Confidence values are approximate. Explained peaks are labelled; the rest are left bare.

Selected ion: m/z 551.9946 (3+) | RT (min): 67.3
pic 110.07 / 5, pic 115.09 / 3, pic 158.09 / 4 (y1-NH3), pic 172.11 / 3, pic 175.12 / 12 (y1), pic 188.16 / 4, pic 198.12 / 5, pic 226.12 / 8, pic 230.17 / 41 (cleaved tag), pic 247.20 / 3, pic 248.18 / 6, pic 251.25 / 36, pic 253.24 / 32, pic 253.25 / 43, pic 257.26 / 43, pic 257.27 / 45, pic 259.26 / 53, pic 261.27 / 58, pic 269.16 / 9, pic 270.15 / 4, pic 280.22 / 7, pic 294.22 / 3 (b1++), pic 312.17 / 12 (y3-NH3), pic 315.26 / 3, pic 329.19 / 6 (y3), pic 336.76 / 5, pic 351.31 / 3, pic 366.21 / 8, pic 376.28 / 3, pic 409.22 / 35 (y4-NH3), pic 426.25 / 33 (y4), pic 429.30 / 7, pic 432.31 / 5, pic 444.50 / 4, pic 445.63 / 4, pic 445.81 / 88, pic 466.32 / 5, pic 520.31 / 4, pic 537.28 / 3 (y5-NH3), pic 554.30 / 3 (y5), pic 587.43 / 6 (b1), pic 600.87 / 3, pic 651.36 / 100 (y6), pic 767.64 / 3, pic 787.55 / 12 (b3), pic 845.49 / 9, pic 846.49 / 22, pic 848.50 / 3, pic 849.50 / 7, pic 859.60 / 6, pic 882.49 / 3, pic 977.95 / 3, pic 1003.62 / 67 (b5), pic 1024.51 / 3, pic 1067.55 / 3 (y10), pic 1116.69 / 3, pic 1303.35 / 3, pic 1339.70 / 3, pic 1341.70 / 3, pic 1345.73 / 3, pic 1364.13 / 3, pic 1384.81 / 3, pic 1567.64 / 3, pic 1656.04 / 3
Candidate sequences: {"(tmt)-K(tmt)ISTDPQPPGR": "99%"}
Modifications: a TMT 6/10/11-plex tag on the N-terminus and a TMT 6/10/11-plex tag on K1; Elemental formula: C67[13C]8H126N18[15N]2O21; Calculated mass: 1652.9615 Da; Bond coverage: 7 of 10; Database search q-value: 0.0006; Measured neutral mass: 1652.962 Da

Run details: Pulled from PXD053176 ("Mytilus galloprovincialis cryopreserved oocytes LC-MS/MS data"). Source species: Mytilus galloprovincialis. Enzyme used for proteolysis: trypsin. Instrument used: LTQ Orbitrap Elite.